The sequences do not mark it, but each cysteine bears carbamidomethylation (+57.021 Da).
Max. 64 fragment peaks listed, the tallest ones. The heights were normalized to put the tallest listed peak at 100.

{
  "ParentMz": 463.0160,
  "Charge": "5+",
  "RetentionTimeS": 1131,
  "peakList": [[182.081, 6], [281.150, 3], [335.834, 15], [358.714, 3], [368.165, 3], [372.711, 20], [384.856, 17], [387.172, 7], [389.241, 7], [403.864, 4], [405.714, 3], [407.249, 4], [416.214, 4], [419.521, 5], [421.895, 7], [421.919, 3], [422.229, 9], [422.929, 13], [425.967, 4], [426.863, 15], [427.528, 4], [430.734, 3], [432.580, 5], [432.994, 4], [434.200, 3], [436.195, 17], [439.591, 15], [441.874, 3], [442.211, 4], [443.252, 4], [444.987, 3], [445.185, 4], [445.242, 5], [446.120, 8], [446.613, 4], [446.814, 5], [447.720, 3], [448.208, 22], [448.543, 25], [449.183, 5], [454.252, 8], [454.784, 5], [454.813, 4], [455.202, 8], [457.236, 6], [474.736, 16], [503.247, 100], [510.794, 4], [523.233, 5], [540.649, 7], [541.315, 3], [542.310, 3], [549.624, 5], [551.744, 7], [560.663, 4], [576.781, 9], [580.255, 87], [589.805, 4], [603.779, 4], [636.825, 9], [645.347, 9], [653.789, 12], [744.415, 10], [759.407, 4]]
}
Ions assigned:
335.834,y10+++
368.165,b13+++
384.856,y11+++
387.172,b14+++
403.864,y12+++
436.195,b15+++
441.874,y14+++
442.211,y14+++ isotope
455.202,b16+++
474.736,y9++
503.247,y10++
523.233,b12++
551.744,b13++
576.781,y11++
580.255,b14++
653.789,b15++
Proposed sequence: GGRREGGM[Oxidation]GGGGGGFGGDRSGPRGF
Reliability: 0.90
Also possible: none in contention
Modifications: oxidation on M8 | Precursor mass error: +0.7 ppm | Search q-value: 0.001 | Protein: Eukaryotic translation initiation factor 3 subunit C (CHLRE_04g217550v5, A0A2K3DTD5) | Location: 1133-1157 | Observed mass: 2310.044 Da

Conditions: Derived from Chlamydomonas reinhardtii. Conditions of this sample: run type: fraction series; strain: UTEX 90; material: whole-cell native extract; treatment: DSSO crosslinking (0.5 mM, 1 hour); extract: size exclusion chromatography fraction of native extract; fraction: SEC fraction 14. The digest was prepared with chymotrypsin. Spectra were acquired by CID fragmentation; the instrument was Orbitrap Fusion Lumos.